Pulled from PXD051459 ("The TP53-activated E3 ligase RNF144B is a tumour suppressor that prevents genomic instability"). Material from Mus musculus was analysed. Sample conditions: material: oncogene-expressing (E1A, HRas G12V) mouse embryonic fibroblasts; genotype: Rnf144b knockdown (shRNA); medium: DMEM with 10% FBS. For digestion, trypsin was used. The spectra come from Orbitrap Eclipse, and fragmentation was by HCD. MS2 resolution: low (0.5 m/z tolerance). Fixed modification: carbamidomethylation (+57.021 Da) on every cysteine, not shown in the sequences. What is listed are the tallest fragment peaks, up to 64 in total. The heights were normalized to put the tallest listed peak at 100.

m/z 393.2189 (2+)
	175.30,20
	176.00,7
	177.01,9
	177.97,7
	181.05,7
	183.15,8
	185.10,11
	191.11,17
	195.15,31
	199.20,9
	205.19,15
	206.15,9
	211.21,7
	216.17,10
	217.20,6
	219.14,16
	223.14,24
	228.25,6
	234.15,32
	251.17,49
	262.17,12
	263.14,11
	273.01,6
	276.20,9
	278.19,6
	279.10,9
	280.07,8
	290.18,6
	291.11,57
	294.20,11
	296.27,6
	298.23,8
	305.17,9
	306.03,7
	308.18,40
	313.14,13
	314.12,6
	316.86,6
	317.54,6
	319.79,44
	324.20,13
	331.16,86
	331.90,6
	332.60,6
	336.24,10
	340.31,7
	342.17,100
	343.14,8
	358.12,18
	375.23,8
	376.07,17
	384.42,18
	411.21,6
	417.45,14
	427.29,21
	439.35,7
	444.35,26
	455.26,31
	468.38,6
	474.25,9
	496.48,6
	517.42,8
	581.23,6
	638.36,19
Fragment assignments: 234.15 = y2+ +SK, 331.16 = y3+ +P, 444.35 = y4+ +I, 291.11 = y5++ +H, 638.36 = y6+ +G, 319.79 = y6++, 205.19 = b2+ +FG, 342.17 = b3+ +H, 455.26 = b4+ +I, 216.17 = y2-H2O+, 324.20 = b3-H2O+, 427.29 = y4-NH3+ or a4+, 384.42 = prec-H2O++
Call: FGHIPSK
ID confidence: 99%
Molecular formula: C37H56N10O9
Intensity explained: 46%
Bond coverage: 5 of 6
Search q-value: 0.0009
Source protein: Nuclear pore complex protein Nup98-Nup96 (Nup98, Q6PFD9)
Residues: 1012-1018
Species: Mus musculus
Order not shown by the fragments: S6-K7